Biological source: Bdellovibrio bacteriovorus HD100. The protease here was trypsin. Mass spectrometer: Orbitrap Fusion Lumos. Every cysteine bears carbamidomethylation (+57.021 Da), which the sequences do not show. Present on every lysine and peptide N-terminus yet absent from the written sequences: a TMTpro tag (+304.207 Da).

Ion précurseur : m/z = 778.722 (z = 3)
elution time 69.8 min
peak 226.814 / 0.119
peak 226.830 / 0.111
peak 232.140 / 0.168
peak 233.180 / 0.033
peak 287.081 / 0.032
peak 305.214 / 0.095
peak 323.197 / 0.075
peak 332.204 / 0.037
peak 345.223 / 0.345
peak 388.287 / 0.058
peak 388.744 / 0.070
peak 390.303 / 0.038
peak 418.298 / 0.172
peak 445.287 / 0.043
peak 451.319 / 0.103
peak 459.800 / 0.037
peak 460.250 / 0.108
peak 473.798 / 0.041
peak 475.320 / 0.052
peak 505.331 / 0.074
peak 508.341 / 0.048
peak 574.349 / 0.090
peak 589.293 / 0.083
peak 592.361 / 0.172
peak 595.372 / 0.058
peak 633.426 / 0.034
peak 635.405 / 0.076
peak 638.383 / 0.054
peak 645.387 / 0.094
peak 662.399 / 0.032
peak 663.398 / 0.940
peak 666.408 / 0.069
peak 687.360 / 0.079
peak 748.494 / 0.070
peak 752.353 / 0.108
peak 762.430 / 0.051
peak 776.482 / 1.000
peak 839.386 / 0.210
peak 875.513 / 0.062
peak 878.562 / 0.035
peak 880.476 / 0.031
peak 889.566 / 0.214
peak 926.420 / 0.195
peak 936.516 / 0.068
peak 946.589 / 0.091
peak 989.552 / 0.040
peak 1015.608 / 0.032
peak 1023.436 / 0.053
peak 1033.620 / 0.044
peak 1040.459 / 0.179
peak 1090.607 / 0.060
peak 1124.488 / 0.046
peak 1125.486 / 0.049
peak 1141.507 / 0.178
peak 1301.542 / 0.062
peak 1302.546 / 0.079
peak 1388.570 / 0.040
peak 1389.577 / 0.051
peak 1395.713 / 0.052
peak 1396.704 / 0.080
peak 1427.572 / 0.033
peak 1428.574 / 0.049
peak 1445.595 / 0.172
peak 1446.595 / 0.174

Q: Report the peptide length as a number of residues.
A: 19 amino acid residues.

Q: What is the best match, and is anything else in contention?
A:
1. ISSALIGSCTNSSYEDIGR (prob. 0.99)

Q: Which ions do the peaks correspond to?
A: y2 (232.14) | y3 (345.22) | y4 (460.25) | y5 (589.29) | y6 (752.35) | y7 (839.39) | y8 (926.42) | y9 (1040.46) | y10 (1141.51) | y11 (1301.54) | y12 (1388.57) | y13 (1445.60) | b1 (418.30) | b2 (505.33) | b3 (592.36) | b4 (663.40) | b5 (776.48) | b6 (889.57) | b7 (946.59) | b8 (1033.62) | y9-NH3 (1023.44) | y10-NH3 (1124.49) | y13-H2O (1427.57) | y13-NH3 (1428.57) | b3-H2O (574.35) | b4-H2O (645.39) | b8-H2O (1015.61) | a1 (390.30) | a4 (635.41) | intact tag (305.21) | y10-NH3 M+1 (1125.49) | y11 M+1 (1302.55) | y12 M+1 (1389.58) | y13 M+1 (1446.60)